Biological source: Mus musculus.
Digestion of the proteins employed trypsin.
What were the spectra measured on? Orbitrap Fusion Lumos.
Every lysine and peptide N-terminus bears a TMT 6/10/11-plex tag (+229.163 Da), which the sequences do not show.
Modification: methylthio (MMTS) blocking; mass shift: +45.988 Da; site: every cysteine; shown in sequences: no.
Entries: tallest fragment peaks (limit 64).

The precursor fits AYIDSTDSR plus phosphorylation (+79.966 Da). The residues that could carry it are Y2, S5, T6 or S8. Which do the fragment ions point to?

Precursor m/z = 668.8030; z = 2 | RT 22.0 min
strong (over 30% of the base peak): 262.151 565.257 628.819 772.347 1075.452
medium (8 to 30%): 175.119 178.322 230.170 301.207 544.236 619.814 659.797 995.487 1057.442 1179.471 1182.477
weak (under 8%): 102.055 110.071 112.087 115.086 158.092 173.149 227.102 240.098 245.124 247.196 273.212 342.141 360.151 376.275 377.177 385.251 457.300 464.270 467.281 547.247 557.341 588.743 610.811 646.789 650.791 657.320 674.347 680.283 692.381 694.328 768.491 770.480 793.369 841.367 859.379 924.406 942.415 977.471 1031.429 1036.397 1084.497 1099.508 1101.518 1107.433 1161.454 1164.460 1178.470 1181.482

site: Y2 | peptide: AY[+79.9663]IDSTDSR. The fragment evidence, b2 at 544.236, y5 at 565.257 and b4 at 772.347, agrees with Y2 but not with S5. b2 at 544.236, y5 at 565.257 and b4 at 772.347 can be explained by Y2 but not by T6. When tested against y2 at 262.151, b4 at 772.347 and b7 at 1075.452, the placement at Y2 holds and the placement at S8 does not.

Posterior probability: 0.99
Assigned peaks:
175.119 y1
262.151 y2
377.177 y3
565.257 y5
680.283 y6
793.369 y7
1036.397 y8
301.207 b1
544.236 b2
657.320 b3
772.347 b4
859.379 b5
1075.452 b7
158.092 y1-NH3
245.124 y2-NH3
360.151 y3-NH3
547.247 y5-H2O
841.367 b5-H2O
942.415 b6-H2O
1057.442 b7-H2O
273.212 a1
619.814 parent-H3PO4++
659.797 parent-H2O++
112.087 imm R-NH3
230.170 cleaved tag